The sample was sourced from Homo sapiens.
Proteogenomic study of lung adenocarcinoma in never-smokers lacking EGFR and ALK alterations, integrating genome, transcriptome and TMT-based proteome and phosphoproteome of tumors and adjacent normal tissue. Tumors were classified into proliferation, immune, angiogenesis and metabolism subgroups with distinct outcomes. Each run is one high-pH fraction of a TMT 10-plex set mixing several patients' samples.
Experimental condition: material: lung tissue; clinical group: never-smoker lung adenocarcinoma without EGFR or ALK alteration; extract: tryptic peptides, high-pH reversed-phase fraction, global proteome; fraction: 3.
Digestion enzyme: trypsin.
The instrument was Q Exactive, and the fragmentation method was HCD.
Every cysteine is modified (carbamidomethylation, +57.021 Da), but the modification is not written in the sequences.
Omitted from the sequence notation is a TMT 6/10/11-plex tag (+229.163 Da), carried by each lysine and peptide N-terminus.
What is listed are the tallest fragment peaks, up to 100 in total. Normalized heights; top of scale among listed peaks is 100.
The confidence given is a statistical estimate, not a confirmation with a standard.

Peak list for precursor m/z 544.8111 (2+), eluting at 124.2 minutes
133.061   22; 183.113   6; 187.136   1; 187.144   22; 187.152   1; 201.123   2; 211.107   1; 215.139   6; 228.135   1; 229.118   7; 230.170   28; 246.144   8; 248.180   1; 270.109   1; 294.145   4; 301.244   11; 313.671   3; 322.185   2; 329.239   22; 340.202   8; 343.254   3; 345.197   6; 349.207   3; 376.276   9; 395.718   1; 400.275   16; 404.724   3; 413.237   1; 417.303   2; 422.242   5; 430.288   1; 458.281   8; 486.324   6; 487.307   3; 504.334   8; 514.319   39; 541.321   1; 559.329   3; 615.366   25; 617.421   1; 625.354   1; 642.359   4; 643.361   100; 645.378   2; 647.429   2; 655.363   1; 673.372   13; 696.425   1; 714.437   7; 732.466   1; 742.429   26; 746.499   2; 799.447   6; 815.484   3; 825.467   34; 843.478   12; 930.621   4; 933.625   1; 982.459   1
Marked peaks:
133.061 y1
183.113 internal VT-18
187.144 internal TL-28
201.123 internal VT
215.139 internal TL
228.135 y2-18
229.118 y2-17
230.170 tag ion
246.144 y2
301.244 a1
329.239 b1
400.275 b2
486.324 a3
514.319 b3
615.366 a4
625.354 b4-18
643.361 b4
714.437 a5
742.429 b5
815.484 a6
825.467 b6-18
843.478 b6
Match: VANEVTLN
Conf.: 0.99
Modifications: only the fixed ones
Formula: C44[13C]4H82N11[15N]O16
Monoisotopic mass: 1087.6076 Da
Bond coverage: 7 of 7
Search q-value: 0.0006
Protein's organism: Homo sapiens